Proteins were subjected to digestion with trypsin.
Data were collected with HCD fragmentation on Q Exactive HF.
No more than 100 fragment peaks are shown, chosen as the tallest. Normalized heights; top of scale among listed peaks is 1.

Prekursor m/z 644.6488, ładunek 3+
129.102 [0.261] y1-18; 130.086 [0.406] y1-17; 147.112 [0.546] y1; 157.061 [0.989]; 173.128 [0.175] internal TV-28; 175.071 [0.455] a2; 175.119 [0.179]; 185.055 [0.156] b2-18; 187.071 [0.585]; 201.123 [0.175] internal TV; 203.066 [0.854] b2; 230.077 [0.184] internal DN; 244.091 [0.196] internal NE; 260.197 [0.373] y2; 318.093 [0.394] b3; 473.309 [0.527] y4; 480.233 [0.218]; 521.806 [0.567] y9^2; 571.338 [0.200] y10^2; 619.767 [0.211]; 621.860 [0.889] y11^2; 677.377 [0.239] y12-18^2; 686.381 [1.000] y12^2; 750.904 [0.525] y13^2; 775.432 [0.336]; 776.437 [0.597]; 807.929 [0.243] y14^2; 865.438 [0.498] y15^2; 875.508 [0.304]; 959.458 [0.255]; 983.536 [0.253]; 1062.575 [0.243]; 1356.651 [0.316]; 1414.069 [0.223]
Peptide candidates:
1. SDDNEETVANRLDVNIK (confidence 99%)
Modified residues: none | Monoisotopic mass: 1930.9232 Da | Precursor mass error: +0.7 ppm | Share of listed intensity explained: 65% | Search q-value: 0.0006 | Measured neutral mass: 1930.925 Da | Order not shown by the fragments: S1-D2, A9-D13, V14-N15